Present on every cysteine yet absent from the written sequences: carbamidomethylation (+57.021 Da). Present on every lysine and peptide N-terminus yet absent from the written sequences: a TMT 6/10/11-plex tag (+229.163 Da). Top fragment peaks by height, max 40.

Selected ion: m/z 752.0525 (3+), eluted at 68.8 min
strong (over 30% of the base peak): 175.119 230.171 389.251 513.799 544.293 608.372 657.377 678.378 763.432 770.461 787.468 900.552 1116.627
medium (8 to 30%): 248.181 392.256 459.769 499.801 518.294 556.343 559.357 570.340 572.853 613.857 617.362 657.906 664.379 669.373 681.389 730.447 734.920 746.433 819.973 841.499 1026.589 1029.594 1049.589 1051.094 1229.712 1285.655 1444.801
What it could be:
- AGADIIAPSGM[Oxidation]M[Oxidation]DGFVATIR [fairly high, 90%]
Calculated mass: 2253.1336 Da
Precursor error: +0.9 ppm
Intensity explained: 28%
Bonds covered: 7 of 19
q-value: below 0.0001
Species: Synechococcus elongatus
Measured neutral mass: 2253.136 Da
Residues the ladder does not order: A1-D4, P8-F15, V16-A17, T18-I19
Labelled peaks: 175.119 y1, 389.251 y3, 559.357 y5, 544.293 b4, 657.377 b5, 770.461 b6, 841.499 b7, 230.171 whole tag
Likely co-fragmented peptide: SRPQISQLSELGLVELTR [z=3] - 518.294 y4, 617.362 y5, 730.447 y6, 787.468 y7, 900.552 y8, 1026.589 b7, 1029.594 y9, 1116.627 y10, 1229.712 y11, 1444.801 y13

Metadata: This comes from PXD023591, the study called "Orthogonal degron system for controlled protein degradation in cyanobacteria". Species sampled: Synechococcus elongatus PCC 7942 = FACHB-805. Conditions of this sample: strain: PCC 7942; method: TMT labelling, nanoLC-MS/MS Q Exactive HF-X, HCD DDA; mixed conditions: uninduced, 2 h induced, 4 h induced degron system (3 replicates each). The proteins underwent trypsin digestion.